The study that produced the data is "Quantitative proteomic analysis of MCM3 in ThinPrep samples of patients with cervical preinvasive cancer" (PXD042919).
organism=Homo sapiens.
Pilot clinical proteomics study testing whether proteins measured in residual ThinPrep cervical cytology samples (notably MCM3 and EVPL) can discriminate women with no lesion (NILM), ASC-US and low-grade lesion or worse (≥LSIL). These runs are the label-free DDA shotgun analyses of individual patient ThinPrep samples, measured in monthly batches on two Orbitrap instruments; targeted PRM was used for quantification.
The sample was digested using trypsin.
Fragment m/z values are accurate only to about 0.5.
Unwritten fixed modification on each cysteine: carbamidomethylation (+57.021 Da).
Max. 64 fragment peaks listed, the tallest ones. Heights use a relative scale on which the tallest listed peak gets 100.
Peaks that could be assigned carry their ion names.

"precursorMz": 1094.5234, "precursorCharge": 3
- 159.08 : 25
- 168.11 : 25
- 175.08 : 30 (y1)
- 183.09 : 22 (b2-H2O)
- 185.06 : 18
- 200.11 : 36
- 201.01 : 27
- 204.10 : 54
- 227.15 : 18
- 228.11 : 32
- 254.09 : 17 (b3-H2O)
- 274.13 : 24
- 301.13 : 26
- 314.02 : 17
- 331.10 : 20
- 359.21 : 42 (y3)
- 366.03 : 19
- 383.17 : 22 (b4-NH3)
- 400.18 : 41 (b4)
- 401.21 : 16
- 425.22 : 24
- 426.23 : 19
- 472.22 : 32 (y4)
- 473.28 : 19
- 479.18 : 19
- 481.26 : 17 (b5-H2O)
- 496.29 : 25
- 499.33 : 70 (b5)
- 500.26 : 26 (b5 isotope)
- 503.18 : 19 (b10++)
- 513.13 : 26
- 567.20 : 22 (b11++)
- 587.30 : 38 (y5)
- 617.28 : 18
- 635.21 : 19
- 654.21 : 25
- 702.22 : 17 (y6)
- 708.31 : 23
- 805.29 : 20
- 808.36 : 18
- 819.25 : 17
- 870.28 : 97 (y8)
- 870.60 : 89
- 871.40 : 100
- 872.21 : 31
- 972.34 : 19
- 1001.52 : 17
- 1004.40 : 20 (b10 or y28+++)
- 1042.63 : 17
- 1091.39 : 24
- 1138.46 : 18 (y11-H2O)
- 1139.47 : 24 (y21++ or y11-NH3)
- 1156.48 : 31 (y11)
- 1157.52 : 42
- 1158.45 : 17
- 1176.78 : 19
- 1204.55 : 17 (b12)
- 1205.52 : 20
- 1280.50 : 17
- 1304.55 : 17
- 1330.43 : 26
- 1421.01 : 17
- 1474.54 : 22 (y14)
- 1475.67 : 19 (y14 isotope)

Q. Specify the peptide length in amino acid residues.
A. The peptide has 31 residues.

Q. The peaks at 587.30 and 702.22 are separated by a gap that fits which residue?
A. They sit 114.92 apart, and that matches aspartate (D) (residue mass 115.03).

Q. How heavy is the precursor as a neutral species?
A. The calculation (m/z − 1.00728) × 3 returns 3280.548 Da.

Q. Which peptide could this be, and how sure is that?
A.
1) VTAKVPSSYAEALCGLCGNFNGDPADDLALR (firm)

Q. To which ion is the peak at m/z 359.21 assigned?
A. The peak at m/z 359.21 is y3: the last 3 residues (ALR), charge 1+.

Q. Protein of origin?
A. IgGFc-binding protein (FCGBP, Q9Y6R7), residues 987 to 1017.